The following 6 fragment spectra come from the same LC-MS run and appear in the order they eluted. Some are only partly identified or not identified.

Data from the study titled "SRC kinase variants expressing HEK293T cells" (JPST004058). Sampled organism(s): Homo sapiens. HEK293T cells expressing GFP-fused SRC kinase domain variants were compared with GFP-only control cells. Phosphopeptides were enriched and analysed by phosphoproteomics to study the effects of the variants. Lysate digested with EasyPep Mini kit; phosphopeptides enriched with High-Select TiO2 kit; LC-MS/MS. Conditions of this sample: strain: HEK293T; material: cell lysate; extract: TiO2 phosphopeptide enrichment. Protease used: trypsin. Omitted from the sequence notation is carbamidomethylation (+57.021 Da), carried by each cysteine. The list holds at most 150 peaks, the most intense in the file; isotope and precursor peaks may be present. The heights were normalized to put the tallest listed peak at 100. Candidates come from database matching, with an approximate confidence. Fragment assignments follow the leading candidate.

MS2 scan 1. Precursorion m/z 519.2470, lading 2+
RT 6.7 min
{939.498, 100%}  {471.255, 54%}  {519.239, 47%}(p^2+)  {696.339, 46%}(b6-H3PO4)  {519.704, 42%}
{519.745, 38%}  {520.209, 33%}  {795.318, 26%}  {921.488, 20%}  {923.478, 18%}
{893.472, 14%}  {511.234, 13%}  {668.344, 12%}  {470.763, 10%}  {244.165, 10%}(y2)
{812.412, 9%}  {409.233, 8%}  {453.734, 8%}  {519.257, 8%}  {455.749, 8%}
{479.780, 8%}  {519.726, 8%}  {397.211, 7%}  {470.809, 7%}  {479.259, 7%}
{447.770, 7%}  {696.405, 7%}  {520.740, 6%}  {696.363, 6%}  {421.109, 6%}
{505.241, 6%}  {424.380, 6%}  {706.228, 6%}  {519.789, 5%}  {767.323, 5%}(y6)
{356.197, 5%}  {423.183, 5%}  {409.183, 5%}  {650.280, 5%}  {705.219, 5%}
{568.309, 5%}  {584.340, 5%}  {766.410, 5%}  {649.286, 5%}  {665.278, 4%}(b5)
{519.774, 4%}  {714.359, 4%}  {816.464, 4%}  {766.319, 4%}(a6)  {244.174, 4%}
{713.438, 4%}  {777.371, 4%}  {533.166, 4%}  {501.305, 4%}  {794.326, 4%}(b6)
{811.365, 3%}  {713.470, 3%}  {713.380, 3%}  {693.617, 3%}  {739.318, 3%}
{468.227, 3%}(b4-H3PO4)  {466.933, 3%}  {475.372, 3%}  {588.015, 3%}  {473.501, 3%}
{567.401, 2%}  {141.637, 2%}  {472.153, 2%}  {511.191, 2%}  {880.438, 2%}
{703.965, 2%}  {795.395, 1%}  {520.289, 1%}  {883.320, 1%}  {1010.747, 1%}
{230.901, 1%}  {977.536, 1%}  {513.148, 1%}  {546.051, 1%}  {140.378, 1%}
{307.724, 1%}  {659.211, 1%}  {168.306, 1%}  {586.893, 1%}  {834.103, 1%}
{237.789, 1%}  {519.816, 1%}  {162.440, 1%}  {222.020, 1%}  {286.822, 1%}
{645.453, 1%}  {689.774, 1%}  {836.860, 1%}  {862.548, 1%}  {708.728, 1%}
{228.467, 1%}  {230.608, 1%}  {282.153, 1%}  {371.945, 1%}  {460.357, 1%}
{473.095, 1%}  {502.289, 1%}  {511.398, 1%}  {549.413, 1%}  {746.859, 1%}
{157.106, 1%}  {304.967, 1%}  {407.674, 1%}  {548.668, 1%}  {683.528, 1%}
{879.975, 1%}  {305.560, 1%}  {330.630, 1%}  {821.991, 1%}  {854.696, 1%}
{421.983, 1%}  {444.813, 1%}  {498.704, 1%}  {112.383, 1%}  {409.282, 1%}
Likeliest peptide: RNQS[Phospho]VEPK (outside chance, 30%); else other (favoured, 70%)

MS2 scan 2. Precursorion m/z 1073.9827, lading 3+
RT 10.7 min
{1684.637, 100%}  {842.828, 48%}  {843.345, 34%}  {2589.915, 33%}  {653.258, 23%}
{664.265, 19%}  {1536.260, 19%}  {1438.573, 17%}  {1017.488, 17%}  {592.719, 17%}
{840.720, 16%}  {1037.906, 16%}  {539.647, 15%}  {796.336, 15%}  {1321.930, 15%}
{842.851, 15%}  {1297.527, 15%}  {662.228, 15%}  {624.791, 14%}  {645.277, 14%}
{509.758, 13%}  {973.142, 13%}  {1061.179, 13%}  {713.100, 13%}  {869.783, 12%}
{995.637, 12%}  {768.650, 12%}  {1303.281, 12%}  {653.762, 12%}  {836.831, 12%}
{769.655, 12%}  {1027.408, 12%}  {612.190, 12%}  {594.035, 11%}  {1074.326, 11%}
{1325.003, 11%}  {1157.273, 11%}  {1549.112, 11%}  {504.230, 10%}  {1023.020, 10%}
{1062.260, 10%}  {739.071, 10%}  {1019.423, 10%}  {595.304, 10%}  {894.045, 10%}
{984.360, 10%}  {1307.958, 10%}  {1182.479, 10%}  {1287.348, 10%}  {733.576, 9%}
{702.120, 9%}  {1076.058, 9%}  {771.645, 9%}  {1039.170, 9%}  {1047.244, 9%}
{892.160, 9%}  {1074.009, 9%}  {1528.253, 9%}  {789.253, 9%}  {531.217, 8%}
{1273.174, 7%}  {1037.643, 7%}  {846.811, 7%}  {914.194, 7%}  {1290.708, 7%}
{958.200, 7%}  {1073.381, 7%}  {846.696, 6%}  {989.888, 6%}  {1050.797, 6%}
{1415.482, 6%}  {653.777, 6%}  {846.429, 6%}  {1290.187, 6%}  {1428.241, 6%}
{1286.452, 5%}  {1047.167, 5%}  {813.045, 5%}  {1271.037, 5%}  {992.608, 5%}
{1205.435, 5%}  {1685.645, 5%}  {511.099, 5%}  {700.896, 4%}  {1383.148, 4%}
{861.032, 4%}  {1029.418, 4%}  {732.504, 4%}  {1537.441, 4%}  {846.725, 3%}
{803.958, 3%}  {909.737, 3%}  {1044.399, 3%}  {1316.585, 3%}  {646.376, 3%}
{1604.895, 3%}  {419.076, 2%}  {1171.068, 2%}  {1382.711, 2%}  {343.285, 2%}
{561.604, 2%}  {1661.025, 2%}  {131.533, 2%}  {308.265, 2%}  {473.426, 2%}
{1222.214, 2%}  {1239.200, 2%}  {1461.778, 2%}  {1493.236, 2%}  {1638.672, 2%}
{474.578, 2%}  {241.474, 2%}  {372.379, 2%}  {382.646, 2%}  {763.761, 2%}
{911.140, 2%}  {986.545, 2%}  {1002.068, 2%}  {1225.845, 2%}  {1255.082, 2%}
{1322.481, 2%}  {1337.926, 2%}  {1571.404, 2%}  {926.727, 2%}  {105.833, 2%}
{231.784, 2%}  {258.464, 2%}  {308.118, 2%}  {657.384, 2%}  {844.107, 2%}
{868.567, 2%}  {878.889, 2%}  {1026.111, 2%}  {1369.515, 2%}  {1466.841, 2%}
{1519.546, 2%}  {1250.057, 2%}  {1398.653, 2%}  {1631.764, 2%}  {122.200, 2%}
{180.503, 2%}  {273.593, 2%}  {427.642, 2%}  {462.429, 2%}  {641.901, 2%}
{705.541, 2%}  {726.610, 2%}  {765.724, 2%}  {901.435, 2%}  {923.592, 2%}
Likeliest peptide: none found

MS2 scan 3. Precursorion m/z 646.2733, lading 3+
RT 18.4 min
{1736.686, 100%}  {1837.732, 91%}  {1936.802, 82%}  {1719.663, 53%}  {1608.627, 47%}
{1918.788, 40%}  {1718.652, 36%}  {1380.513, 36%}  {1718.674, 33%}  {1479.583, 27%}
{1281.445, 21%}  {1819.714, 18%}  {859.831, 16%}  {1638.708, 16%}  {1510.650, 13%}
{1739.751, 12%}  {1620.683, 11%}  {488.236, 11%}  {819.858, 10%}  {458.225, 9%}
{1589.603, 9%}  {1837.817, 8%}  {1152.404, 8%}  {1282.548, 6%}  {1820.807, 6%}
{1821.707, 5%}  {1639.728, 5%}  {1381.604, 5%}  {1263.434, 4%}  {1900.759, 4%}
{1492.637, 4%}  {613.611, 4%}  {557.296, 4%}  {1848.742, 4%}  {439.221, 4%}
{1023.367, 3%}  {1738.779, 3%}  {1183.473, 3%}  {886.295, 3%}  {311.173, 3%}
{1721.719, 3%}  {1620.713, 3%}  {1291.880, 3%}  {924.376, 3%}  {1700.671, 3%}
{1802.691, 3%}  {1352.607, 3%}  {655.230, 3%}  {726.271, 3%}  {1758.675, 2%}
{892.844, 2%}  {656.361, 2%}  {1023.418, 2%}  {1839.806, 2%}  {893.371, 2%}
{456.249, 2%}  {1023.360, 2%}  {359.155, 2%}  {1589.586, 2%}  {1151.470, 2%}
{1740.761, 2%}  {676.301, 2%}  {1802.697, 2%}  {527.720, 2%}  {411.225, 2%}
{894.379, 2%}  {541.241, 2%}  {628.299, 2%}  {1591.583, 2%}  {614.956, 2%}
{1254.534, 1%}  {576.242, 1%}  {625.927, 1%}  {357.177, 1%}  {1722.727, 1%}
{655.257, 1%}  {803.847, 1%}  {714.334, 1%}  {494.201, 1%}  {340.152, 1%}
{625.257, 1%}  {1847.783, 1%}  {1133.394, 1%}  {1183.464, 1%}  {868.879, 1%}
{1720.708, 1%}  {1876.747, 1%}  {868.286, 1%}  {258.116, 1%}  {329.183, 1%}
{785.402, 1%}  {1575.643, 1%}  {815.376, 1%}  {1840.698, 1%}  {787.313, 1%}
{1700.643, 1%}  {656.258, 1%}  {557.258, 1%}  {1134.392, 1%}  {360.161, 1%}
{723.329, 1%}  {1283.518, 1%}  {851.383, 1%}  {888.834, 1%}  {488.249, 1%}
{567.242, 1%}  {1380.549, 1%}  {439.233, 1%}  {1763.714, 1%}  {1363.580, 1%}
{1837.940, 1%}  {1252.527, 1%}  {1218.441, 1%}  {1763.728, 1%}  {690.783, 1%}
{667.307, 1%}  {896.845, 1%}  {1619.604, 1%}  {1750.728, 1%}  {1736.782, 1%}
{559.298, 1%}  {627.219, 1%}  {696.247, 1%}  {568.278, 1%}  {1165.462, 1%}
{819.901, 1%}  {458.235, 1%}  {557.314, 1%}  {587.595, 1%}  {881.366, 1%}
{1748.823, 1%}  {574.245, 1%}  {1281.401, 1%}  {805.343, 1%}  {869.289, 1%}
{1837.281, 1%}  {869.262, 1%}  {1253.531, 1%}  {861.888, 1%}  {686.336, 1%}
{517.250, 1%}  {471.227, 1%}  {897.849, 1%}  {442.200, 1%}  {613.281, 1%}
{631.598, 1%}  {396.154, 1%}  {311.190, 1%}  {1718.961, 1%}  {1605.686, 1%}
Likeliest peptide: unknown

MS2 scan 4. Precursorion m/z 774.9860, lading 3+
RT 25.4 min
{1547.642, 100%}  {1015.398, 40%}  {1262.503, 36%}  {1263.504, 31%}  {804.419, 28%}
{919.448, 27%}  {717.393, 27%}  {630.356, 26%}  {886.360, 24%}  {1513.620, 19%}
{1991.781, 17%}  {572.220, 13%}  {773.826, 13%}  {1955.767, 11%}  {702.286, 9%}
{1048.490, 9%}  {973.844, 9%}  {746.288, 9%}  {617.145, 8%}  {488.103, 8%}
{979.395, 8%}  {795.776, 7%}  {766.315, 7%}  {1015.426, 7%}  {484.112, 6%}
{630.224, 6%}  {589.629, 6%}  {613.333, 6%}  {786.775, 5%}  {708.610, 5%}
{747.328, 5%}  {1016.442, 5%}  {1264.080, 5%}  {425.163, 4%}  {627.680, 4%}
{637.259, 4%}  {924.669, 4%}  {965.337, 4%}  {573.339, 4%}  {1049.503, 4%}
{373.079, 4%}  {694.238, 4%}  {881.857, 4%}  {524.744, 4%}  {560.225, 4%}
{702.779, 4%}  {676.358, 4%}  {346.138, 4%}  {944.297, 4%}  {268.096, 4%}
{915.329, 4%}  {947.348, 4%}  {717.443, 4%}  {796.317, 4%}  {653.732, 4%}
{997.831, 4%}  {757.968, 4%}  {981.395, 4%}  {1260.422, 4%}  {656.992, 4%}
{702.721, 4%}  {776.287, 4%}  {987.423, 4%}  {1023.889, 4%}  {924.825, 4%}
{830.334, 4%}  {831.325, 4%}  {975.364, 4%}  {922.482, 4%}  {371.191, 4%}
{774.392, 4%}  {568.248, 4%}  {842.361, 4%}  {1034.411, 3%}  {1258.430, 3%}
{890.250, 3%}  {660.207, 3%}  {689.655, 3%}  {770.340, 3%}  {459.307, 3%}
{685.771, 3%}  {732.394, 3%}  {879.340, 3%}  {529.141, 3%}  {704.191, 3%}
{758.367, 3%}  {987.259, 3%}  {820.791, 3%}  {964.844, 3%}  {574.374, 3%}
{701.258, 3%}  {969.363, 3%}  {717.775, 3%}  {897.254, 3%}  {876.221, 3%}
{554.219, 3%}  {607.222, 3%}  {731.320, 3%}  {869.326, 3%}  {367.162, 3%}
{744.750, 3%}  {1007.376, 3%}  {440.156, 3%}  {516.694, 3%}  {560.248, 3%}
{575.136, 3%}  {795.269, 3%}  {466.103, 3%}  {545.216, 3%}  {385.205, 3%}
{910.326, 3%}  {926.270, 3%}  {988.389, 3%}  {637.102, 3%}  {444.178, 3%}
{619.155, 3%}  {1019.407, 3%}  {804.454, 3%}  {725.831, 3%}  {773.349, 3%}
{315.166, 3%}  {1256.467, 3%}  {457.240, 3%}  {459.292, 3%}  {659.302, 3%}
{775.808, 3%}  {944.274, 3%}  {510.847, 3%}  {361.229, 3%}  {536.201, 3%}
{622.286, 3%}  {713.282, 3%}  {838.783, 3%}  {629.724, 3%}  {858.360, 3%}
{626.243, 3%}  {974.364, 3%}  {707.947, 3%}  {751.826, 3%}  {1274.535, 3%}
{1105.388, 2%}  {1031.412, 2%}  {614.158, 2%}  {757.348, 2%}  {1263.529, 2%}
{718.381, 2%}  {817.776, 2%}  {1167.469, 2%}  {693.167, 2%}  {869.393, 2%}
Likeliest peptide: unidentified

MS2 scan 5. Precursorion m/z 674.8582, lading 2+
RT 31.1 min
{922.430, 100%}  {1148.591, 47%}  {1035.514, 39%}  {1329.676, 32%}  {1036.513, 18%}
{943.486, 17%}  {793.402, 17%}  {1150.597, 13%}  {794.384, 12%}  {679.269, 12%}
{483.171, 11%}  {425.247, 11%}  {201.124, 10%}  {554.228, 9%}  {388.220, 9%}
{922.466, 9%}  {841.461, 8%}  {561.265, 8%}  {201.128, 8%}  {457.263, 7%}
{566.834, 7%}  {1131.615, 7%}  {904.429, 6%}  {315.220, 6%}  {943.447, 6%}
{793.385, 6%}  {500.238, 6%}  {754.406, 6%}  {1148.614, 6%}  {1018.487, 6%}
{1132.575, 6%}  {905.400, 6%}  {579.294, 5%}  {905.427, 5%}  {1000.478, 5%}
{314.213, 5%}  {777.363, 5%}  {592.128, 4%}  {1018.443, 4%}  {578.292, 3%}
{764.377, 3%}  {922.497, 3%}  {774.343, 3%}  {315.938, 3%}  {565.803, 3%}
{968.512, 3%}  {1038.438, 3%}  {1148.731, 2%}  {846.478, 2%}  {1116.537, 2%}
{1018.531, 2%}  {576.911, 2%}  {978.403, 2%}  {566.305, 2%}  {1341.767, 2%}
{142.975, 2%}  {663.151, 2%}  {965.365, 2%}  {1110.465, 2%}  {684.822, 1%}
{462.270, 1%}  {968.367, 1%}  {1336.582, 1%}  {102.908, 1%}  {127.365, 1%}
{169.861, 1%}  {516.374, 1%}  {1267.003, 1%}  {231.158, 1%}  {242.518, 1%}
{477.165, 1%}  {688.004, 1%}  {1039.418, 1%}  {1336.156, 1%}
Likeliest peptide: none found

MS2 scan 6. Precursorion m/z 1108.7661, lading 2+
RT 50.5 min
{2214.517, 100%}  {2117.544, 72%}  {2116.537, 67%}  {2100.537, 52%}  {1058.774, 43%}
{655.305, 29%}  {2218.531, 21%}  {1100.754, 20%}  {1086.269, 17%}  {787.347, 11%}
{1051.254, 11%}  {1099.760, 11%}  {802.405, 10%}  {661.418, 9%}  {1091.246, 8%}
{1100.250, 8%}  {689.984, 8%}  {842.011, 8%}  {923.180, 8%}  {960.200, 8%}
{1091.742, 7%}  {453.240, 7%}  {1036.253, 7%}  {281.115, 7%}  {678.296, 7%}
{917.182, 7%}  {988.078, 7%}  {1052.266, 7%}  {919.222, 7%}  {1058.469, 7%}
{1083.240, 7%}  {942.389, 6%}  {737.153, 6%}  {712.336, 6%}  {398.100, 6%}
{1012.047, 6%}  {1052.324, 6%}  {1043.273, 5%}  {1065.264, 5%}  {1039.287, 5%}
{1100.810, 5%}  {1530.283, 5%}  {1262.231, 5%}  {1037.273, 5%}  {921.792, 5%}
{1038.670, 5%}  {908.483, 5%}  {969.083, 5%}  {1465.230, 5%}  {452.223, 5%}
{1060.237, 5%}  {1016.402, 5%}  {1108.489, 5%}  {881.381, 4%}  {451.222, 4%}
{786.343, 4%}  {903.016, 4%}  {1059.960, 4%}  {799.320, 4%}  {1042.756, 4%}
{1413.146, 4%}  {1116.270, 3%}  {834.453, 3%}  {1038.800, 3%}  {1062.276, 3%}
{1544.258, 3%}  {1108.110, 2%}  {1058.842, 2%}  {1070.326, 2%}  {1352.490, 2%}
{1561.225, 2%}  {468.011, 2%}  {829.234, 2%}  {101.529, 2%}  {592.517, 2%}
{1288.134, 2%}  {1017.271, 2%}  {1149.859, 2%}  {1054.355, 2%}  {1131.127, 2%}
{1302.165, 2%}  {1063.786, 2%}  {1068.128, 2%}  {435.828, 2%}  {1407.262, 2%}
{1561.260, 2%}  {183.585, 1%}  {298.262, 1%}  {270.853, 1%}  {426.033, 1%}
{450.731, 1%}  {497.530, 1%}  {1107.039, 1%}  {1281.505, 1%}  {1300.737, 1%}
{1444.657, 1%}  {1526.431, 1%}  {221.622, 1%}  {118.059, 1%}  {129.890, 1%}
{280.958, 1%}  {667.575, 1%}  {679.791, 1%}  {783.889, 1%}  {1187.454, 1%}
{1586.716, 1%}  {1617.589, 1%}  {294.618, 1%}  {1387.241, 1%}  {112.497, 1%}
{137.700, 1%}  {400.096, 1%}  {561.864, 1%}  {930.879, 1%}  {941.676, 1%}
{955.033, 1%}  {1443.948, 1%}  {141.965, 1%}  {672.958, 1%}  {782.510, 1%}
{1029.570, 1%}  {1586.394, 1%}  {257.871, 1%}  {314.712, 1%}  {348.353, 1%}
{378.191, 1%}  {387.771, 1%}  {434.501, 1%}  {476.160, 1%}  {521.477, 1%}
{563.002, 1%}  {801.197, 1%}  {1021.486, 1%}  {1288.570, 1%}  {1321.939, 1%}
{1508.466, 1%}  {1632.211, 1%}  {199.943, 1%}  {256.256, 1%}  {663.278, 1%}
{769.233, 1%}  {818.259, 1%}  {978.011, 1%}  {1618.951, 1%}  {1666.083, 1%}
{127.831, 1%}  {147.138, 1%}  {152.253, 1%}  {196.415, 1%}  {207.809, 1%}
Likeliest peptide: no confident match